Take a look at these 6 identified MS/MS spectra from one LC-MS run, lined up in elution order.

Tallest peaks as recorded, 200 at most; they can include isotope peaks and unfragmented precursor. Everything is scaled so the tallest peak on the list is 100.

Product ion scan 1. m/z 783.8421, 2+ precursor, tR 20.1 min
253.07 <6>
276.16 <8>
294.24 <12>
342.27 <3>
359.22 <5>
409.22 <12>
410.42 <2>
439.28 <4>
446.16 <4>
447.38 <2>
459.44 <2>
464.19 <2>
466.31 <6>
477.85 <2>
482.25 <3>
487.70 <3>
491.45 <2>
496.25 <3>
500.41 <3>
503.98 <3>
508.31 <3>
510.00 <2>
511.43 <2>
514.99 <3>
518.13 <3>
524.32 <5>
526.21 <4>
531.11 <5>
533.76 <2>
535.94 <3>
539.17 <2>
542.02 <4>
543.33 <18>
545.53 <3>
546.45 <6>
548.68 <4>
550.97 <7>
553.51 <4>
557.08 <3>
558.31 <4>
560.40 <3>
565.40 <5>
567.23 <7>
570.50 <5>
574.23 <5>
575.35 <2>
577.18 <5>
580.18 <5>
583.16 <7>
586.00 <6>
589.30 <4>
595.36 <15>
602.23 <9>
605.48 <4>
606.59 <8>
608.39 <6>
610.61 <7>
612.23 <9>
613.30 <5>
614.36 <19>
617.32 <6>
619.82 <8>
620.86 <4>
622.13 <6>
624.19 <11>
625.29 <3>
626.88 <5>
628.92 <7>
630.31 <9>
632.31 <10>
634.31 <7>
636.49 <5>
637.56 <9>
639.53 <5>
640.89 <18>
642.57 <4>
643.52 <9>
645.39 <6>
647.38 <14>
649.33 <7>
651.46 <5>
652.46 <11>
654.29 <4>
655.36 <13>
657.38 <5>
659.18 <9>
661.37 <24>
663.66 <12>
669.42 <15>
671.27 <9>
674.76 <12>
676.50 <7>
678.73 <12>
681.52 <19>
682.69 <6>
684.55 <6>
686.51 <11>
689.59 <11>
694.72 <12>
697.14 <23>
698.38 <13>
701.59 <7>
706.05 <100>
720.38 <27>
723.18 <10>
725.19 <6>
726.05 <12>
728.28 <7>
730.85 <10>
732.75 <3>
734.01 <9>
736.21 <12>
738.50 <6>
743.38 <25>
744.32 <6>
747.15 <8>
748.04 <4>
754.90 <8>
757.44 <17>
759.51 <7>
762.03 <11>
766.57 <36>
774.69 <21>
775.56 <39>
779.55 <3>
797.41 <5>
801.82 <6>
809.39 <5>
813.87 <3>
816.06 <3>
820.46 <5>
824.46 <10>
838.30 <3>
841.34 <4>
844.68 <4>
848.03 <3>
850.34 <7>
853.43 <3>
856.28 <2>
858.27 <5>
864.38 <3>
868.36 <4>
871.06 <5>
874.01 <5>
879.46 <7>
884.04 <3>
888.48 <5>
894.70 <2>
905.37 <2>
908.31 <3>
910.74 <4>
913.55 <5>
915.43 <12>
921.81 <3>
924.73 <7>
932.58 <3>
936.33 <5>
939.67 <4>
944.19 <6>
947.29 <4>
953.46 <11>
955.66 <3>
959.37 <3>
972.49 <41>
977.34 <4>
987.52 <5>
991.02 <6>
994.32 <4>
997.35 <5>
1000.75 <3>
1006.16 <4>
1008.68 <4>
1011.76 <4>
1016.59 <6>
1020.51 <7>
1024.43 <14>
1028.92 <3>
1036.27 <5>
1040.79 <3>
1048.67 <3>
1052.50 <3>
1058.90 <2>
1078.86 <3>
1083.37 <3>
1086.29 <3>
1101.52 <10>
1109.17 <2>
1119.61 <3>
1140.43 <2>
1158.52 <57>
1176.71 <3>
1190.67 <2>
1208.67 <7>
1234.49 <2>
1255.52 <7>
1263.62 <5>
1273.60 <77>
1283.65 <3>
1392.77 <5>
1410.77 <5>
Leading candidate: GVHDGEGGDEAPSPSR (99%)
Peak assignments:
mz,ion
276.16,b(3)-H2O+
294.24,b(3)+
359.22,y(3)+
409.22,b(4)+
466.31,b(5)+
543.33,y(5)+
595.36,b(6)+
614.36,y(6)+
634.31,b(7)-H2O+
637.56,y(13)++
652.46,b(7)+
706.05,y(14)++
743.38,y(7)+
744.32,y(7)+ M+1
774.69,precursor-H2O++
824.46,b(9)+
915.43,y(9)+
953.46,b(10)+
972.49,y(10)+
1024.43,b(11)+
1101.52,y(11)+
1158.52,y(12)+
1255.52,y(13)-H2O+
1273.60,y(13)+

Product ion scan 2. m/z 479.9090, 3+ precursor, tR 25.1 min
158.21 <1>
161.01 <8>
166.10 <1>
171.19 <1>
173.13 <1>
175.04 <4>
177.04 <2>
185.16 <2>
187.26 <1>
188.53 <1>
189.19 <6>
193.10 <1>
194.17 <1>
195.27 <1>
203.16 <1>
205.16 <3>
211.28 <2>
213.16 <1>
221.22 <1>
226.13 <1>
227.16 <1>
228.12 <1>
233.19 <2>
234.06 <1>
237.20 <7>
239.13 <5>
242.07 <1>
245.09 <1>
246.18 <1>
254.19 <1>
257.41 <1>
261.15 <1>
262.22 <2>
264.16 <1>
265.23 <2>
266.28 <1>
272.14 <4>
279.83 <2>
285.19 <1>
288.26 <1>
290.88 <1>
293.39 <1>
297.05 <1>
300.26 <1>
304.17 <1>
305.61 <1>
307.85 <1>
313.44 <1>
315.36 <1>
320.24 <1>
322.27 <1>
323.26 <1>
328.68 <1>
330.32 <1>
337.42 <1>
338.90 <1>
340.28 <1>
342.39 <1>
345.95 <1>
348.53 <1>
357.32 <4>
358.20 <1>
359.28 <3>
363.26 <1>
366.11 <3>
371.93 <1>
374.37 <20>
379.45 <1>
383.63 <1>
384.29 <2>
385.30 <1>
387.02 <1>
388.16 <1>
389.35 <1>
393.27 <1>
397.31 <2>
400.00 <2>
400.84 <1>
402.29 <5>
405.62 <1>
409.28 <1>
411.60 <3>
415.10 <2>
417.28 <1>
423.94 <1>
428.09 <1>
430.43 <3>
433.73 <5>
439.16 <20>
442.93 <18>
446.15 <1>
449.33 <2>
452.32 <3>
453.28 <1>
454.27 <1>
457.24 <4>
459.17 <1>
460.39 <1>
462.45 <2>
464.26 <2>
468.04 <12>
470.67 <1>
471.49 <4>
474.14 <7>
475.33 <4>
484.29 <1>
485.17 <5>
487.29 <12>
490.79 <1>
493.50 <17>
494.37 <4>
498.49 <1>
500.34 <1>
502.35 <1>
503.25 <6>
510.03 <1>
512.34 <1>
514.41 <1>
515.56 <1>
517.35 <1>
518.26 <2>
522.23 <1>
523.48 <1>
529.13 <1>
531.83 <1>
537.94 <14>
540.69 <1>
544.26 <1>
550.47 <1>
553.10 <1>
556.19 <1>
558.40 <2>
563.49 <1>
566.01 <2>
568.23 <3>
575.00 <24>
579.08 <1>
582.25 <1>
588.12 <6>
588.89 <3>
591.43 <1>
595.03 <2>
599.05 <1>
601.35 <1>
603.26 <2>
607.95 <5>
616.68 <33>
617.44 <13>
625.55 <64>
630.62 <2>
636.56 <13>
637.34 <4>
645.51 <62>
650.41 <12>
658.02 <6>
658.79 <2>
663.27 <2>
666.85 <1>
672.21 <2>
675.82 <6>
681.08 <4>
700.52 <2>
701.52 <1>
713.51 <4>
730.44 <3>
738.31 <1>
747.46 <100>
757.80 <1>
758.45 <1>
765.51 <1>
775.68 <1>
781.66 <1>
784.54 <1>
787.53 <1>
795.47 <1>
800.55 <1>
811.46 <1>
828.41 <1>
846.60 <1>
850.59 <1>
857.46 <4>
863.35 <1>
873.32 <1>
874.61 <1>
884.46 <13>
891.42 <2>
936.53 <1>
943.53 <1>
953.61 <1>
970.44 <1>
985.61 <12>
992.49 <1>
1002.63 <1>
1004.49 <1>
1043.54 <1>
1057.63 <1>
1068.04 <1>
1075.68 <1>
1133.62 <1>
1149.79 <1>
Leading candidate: STTYTHPYQLAR (99%)
Peak assignments:
mz,ion
189.19,b(2)+
272.14,b(3)-H2O+
359.28,y(3)+
374.37,y(6)++
442.93,y(7)++
487.29,y(4)+
493.50,y(8)++
575.00,y(9)++
625.55,y(10)++
650.41,y(5)+
675.82,y(11)++
730.44,y(6)-NH3+
747.46,y(6)+
884.46,y(7)+
985.61,y(8)+

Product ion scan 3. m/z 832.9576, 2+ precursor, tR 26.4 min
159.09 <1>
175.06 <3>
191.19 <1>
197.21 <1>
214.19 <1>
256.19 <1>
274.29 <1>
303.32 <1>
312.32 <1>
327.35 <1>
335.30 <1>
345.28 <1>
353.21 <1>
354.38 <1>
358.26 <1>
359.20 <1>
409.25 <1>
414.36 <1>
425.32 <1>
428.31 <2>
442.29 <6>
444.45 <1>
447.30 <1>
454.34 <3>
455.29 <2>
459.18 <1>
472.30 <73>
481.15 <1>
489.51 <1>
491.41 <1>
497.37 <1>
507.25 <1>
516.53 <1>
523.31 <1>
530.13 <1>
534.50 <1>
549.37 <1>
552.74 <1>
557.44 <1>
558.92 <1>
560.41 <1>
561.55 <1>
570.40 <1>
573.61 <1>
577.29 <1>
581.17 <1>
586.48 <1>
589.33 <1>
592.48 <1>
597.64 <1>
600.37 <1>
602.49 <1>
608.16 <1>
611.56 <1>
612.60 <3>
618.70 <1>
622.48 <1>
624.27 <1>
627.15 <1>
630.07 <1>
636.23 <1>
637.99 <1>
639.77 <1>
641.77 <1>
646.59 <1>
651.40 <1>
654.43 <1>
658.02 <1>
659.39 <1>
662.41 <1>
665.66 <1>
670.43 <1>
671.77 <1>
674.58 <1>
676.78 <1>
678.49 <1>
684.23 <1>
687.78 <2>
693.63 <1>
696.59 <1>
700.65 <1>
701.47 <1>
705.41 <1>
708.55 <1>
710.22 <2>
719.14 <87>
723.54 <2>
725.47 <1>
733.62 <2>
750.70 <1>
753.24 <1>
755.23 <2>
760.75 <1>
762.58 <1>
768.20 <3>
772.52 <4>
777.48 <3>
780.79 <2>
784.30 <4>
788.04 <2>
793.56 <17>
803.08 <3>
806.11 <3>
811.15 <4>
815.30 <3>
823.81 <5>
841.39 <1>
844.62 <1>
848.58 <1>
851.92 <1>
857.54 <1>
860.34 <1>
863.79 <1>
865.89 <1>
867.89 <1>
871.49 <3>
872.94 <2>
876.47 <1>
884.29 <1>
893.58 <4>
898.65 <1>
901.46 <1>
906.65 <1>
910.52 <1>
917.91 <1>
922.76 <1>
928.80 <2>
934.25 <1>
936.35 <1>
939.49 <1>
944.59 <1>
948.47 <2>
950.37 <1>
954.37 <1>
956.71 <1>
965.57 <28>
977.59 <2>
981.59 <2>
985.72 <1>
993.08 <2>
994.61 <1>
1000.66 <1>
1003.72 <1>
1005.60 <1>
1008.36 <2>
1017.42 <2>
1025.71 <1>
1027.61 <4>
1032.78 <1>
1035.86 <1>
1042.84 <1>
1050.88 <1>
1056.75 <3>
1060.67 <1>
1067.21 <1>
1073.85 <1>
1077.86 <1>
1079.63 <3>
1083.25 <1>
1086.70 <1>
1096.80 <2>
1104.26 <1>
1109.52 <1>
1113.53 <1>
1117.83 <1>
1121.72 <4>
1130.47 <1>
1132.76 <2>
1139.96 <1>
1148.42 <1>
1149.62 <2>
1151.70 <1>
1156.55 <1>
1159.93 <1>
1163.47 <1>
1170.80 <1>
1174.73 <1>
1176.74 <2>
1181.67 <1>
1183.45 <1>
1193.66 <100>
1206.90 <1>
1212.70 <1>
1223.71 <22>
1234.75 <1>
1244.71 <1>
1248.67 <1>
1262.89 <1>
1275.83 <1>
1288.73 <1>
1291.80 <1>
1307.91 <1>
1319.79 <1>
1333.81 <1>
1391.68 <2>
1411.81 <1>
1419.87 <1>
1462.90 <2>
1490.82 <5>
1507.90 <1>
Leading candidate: IDGRPVGVVANDPTVR (99%)
Peak assignments:
mz,ion
175.06,y(1)+
442.29,b(4)+
454.34,y(4)-H2O+
472.30,y(4)+
612.60,y(12)++
719.14,y(14)++
772.52,y(7)+
777.48,b(8)-NH3+
871.49,y(8)+
893.58,b(9)+
1027.61,y(10)+
1176.74,b(12)-NH3+
1193.66,b(12)+
1223.71,y(12)+
1490.82,b(15)+

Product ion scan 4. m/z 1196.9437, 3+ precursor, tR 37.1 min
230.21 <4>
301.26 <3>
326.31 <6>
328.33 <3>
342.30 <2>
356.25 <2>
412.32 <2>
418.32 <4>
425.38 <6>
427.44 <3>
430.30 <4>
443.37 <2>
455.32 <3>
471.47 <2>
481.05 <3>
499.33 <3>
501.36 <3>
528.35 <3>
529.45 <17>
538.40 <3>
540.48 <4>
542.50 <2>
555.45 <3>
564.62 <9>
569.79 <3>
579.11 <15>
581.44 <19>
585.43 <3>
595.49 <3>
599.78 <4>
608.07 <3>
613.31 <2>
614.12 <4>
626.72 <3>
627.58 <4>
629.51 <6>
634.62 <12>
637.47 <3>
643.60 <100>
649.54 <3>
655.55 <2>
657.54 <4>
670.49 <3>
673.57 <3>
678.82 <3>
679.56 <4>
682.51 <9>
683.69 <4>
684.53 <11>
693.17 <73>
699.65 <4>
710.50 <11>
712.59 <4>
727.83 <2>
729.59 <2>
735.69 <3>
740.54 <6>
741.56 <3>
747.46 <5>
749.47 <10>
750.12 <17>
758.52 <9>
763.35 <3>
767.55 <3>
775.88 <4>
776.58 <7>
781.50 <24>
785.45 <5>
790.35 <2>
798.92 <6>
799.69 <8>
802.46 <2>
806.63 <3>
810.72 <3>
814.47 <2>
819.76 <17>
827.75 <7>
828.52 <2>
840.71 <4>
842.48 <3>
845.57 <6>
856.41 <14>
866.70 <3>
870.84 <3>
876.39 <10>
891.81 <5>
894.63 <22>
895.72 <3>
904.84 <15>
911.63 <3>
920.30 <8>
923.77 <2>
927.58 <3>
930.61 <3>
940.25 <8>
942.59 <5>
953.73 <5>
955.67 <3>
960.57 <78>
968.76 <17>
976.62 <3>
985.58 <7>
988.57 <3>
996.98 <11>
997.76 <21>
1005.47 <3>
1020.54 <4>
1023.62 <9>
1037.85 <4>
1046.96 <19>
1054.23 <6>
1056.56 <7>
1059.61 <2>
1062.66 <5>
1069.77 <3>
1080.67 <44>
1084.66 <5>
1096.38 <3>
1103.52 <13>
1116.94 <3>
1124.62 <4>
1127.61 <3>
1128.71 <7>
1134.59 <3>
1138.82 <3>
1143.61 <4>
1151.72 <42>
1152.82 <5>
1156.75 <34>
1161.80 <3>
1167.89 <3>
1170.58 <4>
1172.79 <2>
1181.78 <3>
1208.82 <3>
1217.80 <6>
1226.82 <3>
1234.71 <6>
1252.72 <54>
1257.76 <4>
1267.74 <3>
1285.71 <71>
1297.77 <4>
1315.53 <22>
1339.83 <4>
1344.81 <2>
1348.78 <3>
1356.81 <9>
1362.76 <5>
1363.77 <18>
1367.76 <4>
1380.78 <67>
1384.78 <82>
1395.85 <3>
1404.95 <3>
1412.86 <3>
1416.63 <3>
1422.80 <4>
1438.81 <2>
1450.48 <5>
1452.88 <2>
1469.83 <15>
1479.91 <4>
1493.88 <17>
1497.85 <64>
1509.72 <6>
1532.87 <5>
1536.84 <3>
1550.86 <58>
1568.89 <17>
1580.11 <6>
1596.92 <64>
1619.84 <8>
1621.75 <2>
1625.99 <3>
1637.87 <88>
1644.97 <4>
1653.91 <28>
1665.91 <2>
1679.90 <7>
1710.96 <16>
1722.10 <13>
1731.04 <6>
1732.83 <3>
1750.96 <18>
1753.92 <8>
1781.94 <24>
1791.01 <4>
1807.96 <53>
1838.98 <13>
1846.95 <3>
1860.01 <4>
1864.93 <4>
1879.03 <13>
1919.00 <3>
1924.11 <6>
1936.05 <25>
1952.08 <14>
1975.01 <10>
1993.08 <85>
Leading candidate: SAAAEATRSDPVEVIVGGAGLSGIQTAGEIAEYRDK (99%)
Peak assignments:
mz,ion
230.21,b(3)+
301.26,b(4)+
412.32,b(5)-H2O+
418.32,y(3)+
430.30,b(5)+
501.36,b(6)+
529.45,b(11)++
579.11,b(12)++
581.44,y(4)+
643.60,b(13)++
693.17,b(14)++
710.50,y(5)+
749.47,b(15)++
758.52,b(8)+
781.50,y(6)+
819.76,y(15)++
845.57,b(9)+
856.41,b(18)++
894.63,y(7)+
895.72,y(7)+ M+1
904.84,y(17)++
920.30,b(20)++
960.57,b(10)+
968.76,y(19)++
976.62,b(21)++
996.98,y(20)++ or y(29)+++
1023.62,y(8)+
1046.96,y(21)++
1062.66,y(9)-H2O+
1080.67,y(9)+
1103.52,y(22)++
1151.72,y(10)+
1156.75,b(12)+
1234.71,y(11)-H2O+
1252.72,y(11)+
1267.74,b(13)-H2O+
1285.71,b(13)+
1315.53,y(26)++
1356.81,a(14)+
1362.76,y(12)-H2O+
1363.77,y(12)-NH3+ or y(27)-H2O++
1367.76,b(14)-NH3+
1380.78,y(12)+
1384.78,b(14)+
1469.83,a(15)+
1493.88,y(13)+
1497.85,b(15)+
1532.87,y(14)-H2O+
1550.86,y(14)+
1568.89,a(16)+
1596.92,b(16)+
1619.84,y(15)-H2O+
1637.87,y(15)+
1644.97,y(32)++
1653.91,b(17)+
1710.96,b(18)+
1722.10,b(35)++
1750.96,y(16)+
1781.94,b(19)+
1791.01,y(17)-NH3+
1807.96,y(17)+
1838.98,b(20)+
1879.03,y(18)+
1936.05,y(19)+
1952.08,b(21)+
1993.08,y(20)+

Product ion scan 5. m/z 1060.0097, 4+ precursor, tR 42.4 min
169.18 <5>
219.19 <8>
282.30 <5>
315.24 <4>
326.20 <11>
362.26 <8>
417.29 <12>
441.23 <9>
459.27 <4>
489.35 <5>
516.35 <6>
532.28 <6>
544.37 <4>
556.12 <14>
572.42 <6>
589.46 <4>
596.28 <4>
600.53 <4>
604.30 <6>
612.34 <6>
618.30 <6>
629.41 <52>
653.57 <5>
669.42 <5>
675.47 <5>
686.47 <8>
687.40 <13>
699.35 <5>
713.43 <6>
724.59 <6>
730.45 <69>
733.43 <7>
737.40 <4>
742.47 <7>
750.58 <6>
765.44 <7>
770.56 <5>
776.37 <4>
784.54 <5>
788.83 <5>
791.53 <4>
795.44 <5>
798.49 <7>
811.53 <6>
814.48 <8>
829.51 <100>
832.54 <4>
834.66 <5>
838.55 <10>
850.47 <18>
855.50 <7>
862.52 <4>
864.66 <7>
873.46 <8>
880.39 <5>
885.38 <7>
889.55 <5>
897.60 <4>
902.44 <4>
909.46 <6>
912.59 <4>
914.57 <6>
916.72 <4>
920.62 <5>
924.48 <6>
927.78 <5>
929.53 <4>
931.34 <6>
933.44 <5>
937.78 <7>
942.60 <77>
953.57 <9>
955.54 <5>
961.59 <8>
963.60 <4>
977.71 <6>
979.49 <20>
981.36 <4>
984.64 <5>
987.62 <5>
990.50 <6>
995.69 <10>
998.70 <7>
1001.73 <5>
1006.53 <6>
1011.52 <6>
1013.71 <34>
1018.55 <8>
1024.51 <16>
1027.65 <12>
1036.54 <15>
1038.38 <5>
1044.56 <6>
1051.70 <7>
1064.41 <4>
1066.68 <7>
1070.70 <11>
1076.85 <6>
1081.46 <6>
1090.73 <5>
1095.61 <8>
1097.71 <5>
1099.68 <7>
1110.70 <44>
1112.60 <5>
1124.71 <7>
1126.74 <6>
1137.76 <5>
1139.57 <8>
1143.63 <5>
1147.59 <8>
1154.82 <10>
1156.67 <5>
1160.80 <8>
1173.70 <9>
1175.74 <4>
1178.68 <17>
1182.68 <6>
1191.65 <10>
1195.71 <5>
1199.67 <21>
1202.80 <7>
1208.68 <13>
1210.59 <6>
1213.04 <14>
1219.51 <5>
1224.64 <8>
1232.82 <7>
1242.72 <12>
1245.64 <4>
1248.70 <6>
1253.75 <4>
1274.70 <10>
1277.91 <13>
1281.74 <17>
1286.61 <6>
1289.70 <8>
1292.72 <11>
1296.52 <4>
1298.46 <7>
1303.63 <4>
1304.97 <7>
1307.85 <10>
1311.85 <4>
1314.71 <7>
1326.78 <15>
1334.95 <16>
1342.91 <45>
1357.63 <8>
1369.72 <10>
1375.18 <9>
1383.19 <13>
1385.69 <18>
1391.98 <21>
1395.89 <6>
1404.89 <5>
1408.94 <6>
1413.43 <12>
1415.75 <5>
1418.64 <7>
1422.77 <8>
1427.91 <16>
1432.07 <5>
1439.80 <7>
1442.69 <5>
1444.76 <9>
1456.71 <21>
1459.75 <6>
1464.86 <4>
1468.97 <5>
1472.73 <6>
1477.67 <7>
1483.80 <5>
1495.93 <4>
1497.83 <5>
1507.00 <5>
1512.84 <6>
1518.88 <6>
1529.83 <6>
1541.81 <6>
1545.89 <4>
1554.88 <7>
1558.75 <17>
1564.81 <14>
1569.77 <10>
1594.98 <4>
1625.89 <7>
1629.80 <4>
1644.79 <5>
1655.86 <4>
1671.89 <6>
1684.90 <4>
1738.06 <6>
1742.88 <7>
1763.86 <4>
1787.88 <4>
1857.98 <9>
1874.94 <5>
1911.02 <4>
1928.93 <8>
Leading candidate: FVDPLDYEGYADAIDEDTAYVHLETIGNPALVTPDIER (99%)
Peak assignments:
mz,ion
219.19,a(2)+
362.26,b(3)+
417.29,y(3)+
441.23,b(4)-H2O+
459.27,b(4)+
532.28,y(4)+
556.12,y(10)++
572.42,b(5)+
629.41,y(5)+
669.42,b(6)-H2O+
687.40,b(6)+
730.45,y(6)+
811.53,y(7)-H2O+
829.51,y(7)+
850.47,b(7)+
942.60,y(8)+
979.49,b(8)+
995.69,y(9)-H2O+
1013.71,y(9)+
1018.55,b(9)-H2O+
1036.54,b(9)+
1095.61,y(20)-H2O++
1110.70,y(10)+
1199.67,b(10)+
1213.04,y(22)++
1224.64,y(11)+
1281.74,y(12)+
1292.72,y(35)+++
1334.95,y(24)++
1357.63,a(12)+
1385.69,b(12)+
1413.43,b(25)-H2O++
1456.71,b(13)+
1495.93,y(14)+
1569.77,b(14)+
1684.90,b(15)+
1738.06,y(16)+
1857.98,y(17)-NH3+
1928.93,b(17)+

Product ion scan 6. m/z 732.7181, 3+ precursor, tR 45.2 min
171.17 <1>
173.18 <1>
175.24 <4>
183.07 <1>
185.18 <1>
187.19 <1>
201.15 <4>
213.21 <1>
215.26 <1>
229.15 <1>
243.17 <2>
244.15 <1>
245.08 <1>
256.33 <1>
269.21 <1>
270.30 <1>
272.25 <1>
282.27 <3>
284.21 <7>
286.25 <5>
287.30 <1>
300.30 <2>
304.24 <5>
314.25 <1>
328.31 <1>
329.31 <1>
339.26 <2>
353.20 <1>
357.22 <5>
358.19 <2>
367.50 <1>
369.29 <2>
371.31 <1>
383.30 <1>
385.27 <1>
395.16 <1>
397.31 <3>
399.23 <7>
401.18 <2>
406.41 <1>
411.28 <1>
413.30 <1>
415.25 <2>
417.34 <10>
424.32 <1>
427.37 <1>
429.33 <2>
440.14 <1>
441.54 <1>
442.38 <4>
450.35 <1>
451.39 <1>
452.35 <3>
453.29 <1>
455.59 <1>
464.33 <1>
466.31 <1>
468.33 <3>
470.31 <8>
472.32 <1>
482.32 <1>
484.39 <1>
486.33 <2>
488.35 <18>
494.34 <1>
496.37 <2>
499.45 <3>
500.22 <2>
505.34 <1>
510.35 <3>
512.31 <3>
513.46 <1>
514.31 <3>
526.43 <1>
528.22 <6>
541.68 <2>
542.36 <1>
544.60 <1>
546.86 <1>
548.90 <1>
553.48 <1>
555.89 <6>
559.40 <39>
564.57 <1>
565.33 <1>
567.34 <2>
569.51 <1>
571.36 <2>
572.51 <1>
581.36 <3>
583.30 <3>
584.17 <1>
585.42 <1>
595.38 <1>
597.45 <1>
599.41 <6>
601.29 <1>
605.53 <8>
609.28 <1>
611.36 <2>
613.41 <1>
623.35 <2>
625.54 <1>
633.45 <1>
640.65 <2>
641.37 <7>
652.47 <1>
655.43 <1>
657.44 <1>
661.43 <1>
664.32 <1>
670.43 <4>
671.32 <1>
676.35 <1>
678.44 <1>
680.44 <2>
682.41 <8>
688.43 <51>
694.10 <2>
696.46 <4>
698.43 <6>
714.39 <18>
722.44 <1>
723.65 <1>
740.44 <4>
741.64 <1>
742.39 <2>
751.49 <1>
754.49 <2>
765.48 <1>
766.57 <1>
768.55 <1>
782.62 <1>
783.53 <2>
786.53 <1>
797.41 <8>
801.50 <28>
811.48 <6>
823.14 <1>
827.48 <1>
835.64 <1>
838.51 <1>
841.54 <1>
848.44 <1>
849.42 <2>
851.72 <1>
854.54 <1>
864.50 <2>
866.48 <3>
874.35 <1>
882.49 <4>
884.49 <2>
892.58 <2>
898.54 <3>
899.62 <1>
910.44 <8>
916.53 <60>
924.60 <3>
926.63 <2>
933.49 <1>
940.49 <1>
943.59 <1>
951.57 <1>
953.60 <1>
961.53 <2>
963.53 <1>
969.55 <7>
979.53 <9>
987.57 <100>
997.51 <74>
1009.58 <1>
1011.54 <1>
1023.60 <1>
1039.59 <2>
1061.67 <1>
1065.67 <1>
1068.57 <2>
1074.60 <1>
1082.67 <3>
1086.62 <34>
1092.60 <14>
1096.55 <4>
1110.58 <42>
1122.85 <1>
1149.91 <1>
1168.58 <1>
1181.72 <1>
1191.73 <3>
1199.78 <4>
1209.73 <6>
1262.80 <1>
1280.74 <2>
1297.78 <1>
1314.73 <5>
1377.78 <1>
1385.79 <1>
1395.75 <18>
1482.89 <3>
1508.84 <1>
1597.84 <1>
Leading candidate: LSVGIEDPADIVADLEAAIER (99%)
Peak assignments:
mz,ion
175.24,y(1)+
201.15,b(2)+
282.27,b(3)-H2O+
286.25,y(2)-H2O+
304.24,y(2)+
357.22,b(4)+
358.19,b(4)+ M+1
399.23,y(3)-H2O+
417.34,y(3)+
452.35,b(5)-H2O+
453.29,b(5)-H2O+ M+1
470.31,b(5)+
488.35,y(4)+
499.45,b(10)++
555.89,b(11)++
559.40,y(5)+
571.36,a(6)+
581.36,b(6)-H2O+
599.41,b(6)+
605.53,b(12)++
670.43,y(6)-H2O+
671.32,y(6)-H2O+ M+1
688.43,y(6)+
696.46,b(7)-H2O+
698.43,b(14)++
714.39,b(7)+
801.50,y(7)+
811.48,b(8)+
882.49,b(9)+
898.54,y(8)-H2O+
899.62,y(8)-H2O+ M+1
916.53,y(8)+
979.53,b(10)-H2O+
987.57,y(9)+
997.51,b(10)+
1086.62,y(10)+
1092.60,b(11)-H2O+
1110.58,b(11)+
1191.73,b(12)-H2O+
1199.78,y(11)+
1209.73,b(12)+
1280.74,b(13)+
1314.73,y(12)+
1395.75,b(14)+
1482.89,y(14)+

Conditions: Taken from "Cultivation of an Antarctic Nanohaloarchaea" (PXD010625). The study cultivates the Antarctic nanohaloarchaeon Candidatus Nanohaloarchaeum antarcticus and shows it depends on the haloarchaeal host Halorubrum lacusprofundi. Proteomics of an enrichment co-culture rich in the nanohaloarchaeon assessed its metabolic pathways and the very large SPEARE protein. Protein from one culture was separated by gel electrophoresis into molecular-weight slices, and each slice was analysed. Recorded for this sample: run type: fraction series; organism: Candidatus Nanohaloarchaeum antarcticus with Halorubrum lacusprofundi (enrichment co-culture); material: cells (whole cell protein extract); extract: SDS-PAGE gel slice, in-gel trypsin digest; fraction: gel slice 52-95 kDa. enzyme=trypsin. MS/MS acquired on Orbitrap Fusion Lumos. Fragment tolerance: 0.5 m/z.